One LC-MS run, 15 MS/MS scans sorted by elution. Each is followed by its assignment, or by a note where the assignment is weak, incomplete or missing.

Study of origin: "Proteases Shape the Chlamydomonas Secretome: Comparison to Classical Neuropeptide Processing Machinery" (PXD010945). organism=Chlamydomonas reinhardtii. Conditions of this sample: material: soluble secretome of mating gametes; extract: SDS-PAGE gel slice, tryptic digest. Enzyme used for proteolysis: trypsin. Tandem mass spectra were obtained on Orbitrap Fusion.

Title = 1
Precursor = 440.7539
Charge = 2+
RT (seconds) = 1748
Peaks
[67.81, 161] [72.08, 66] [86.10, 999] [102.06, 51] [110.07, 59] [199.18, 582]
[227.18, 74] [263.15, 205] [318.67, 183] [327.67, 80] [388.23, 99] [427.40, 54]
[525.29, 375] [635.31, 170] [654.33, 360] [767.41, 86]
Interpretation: LLEHNVR, confident, 98%
Mods: none | Calculated mass: 879.4926 Da | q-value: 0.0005
Fragment matches:
72.08 imm. V
86.10 imm. L/I
102.06 imm. E
110.07 imm. H
199.18 a2
227.18 b2
263.15 y4²⁺
318.67 y5-H2O²⁺
327.67 y5²⁺
388.23 y3
525.29 y4
654.33 y5
767.41 y6

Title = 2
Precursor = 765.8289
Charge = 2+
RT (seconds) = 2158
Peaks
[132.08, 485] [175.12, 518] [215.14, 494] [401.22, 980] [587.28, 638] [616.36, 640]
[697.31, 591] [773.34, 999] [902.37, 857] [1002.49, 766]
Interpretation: ELEQEEGEGEPER, fairly confident, 90%
Mods: none | Calculated mass: 1529.6482 Da | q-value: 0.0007
Fragment matches:
175.12 y1
215.14 a2
401.22 y3
587.28 y5
773.34 y7
902.37 y8

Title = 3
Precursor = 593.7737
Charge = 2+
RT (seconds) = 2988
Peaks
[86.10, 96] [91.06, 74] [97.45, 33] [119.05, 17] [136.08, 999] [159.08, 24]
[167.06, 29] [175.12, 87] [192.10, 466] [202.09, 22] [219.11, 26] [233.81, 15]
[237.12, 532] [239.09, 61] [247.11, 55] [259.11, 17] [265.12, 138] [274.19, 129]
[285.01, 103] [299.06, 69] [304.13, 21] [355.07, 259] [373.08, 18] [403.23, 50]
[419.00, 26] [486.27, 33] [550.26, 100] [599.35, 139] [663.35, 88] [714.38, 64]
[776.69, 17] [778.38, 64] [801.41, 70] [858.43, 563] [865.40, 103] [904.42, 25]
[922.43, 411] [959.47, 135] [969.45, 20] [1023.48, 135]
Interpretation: YTGSDLM(ox)EVR, confident, 99%
Mods: oxidation on M7 | Calculated mass: 1185.5336 Da | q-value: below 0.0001
Fragment matches:
86.10 imm. L/I
136.08 imm. Y
159.08 internal-TG
175.12 y1
237.12 a2
247.11 b2-H2O
265.12 b2
274.19 y2
304.13 b3-H2O
403.23 y3
486.27 y4-CH4SO
550.26 y4
599.35 y5-CH4SO
663.35 y5
714.38 y6-CH4SO
778.38 y6
801.41 y7-CH4SO
858.43 y8-CH4SO
904.42 y8-H2O
922.43 y8
959.47 y9-CH4SO
1023.48 y9

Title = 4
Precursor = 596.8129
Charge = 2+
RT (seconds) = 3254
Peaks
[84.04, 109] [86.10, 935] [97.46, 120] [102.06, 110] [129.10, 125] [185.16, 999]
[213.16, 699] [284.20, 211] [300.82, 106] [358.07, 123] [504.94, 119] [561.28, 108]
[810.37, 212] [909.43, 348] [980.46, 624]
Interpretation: VLAVEQEYNK, fairly confident, 90%
Mods: none | Calculated mass: 1191.6136 Da | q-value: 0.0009
Fragment matches:
84.04 imm. E-H2O
86.10 imm. L/I
102.06 imm. E
129.10 y1-H2O
185.16 a2
213.16 b2
284.20 b3
810.37 y6
909.43 y7
980.46 y8

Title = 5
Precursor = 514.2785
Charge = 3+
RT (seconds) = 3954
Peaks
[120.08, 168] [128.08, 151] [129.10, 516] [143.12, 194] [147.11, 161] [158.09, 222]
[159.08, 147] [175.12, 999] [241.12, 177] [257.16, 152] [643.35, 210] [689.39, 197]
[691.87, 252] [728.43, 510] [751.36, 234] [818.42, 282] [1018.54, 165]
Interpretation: TGPPAVTVEDADKLK, fairly confident, 90%
Mods: none | Calculated mass: 1539.8144 Da | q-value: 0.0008
Fragment matches:
129.10 y1-H2O
147.11 y1
159.08 b2
643.35 y12²⁺
689.39 y6
691.87 y13²⁺
818.42 y7
1018.54 y9

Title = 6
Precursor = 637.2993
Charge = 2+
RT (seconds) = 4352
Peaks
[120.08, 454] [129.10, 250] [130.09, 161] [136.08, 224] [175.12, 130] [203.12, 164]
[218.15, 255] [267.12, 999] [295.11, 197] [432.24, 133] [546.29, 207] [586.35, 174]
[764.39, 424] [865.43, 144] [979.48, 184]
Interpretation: M(ox)FNTAFNDVAK, confident, 99%
Mods: oxidation on M1 | Calculated mass: 1272.5809 Da | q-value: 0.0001
Fragment matches:
120.08 imm. F
129.10 y1-H2O
130.09 y1-NH3
218.15 y2
267.12 a2
295.11 b2
432.24 y4
546.29 y5
764.39 y7
865.43 y8
979.48 y9

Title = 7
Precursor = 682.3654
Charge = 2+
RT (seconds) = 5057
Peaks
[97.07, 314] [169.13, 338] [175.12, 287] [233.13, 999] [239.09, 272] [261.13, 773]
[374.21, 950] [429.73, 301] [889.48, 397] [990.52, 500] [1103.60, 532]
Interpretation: M(ox)LLTGGADSTILR, fairly confident, 90%
Mods: oxidation on M1 | Calculated mass: 1362.7177 Da | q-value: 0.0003
Fragment matches:
175.12 y1
233.13 a2
261.13 b2
374.21 b3
889.48 y9
990.52 y10
1103.60 y11

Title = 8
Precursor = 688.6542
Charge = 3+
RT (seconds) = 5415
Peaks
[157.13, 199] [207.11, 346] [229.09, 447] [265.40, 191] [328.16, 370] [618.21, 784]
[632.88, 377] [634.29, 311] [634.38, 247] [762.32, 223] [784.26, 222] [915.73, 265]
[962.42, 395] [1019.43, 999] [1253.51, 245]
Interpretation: NNVAVDVVSFGAEDENQEK, fairly confident, 90%
Mods: none | Calculated mass: 2062.9443 Da | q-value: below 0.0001
Fragment matches:
229.09 b2
328.16 b3
762.32 y6
962.42 y8
1019.43 y9
1253.51 y11

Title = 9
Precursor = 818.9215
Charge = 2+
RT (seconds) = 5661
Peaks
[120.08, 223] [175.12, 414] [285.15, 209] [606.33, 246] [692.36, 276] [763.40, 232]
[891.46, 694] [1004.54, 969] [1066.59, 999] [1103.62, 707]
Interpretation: TDGM(ox)LVIQAGYSPLR, fairly confident, 90%
Mods: oxidation on M4 | Calculated mass: 1635.8290 Da | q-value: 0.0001
Fragment matches:
175.12 y1
692.36 y6
763.40 y7
891.46 y8
1004.54 y9
1103.62 y10

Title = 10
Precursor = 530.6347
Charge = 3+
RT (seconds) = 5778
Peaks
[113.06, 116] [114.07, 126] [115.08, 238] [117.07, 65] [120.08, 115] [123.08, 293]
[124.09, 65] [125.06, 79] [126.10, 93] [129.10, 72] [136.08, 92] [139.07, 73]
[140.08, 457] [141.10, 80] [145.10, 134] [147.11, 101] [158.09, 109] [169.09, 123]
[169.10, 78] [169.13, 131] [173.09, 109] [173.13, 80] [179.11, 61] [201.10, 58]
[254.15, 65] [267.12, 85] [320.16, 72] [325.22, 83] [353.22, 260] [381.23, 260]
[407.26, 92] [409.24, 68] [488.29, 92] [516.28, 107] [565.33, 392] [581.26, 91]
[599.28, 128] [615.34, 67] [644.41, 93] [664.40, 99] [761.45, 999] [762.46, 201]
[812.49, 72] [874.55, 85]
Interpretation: TAASAAGSVLPVGVYVK, fairly confident, 90%
Mods: none | Calculated mass: 1588.8825 Da | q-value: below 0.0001
Fragment matches:
129.10 y1-H2O
136.08 imm. Y
145.10 a2
147.11 y1
173.09 b2
254.15 internal-PVG
320.16 internal-GVY
353.22 internal-PVGV
381.23 y7²⁺
409.24 y3
516.28 internal-PVGVY
565.33 y5
599.28 b8-H2O
664.40 y6
761.45 y7
874.55 y8

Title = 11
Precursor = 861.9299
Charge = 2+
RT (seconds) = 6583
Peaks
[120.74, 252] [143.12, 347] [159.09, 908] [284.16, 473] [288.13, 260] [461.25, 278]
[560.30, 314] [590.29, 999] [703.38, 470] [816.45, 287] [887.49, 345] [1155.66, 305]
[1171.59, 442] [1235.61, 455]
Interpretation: ISTWSNM(ox)ALIEQWK, fairly confident, 90%
Mods: oxidation on M7 | Calculated mass: 1721.8447 Da | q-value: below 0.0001
Fragment matches:
159.09 imm. W
284.16 b3-H2O
288.13 internal-TW
461.25 y3
590.29 y4
703.38 y5
816.45 y6
887.49 y7
1235.61 y10

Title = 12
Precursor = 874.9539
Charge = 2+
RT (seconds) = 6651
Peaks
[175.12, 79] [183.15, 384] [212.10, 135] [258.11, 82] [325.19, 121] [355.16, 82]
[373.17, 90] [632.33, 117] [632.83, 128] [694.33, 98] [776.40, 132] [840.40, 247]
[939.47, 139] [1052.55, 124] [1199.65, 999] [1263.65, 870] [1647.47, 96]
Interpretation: TSSPIPNLVFM(ox)GNSLR, fairly confident, 90%
Mods: oxidation on M11 | Calculated mass: 1747.8927 Da | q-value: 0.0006
Fragment matches:
175.12 y1
212.10 internal-PN
258.11 b3-H2O
325.19 internal-IPN
373.17 b4
632.33 y11²⁺
632.83 y11²⁺ 13C
776.40 y7-CH4SO
840.40 y7
939.47 y8
1052.55 y9
1199.65 y11-CH4SO
1263.65 y11

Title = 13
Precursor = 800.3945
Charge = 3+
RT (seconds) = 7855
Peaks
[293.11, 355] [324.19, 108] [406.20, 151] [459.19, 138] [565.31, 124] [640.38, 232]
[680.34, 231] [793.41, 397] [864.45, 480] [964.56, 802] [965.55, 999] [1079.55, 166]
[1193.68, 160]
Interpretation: GKNDLVGLNM(ox)DFSQAIDFATAR, tentative, 60%
Fragment matches:
565.31 y5
680.34 y6
793.41 y7
864.45 y8
1079.55 y10

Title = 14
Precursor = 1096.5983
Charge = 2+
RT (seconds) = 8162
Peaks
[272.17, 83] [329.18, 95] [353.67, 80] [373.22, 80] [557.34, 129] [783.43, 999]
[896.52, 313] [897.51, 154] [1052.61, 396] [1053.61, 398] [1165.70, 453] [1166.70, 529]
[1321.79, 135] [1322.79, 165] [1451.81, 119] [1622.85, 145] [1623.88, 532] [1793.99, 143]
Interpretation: TVQAGLGDEGVLGVIPEALTPR, fairly confident, 90%
Mods: none | Calculated mass: 2191.1848 Da | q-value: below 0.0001
Fragment matches:
272.17 y2
329.18 b3
373.22 y3
557.34 y5
783.43 y7
896.52 y8
1052.61 y10
1053.61 y10 13C
1165.70 y11
1166.70 y11 13C
1321.79 y13
1322.79 y13 13C
1622.85 y16

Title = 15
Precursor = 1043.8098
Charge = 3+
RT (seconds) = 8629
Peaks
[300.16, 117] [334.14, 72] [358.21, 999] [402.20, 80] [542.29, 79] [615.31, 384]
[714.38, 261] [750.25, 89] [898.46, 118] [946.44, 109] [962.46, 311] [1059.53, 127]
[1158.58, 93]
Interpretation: EGLLFEGEALVFDNEEDM(ox)ITM(ox)VGAEPNK, fairly confident, 90%
Mods: oxidation on M18 and oxidation on M21 | Calculated mass: 3128.4206 Da | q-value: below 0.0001
Fragment matches:
300.16 b3
334.14 internal-FEG
358.21 y3
615.31 y6
714.38 y7
898.46 y9-CH4SO
946.44 b9
962.46 y9
1059.53 b10
1158.58 y11-CH4SO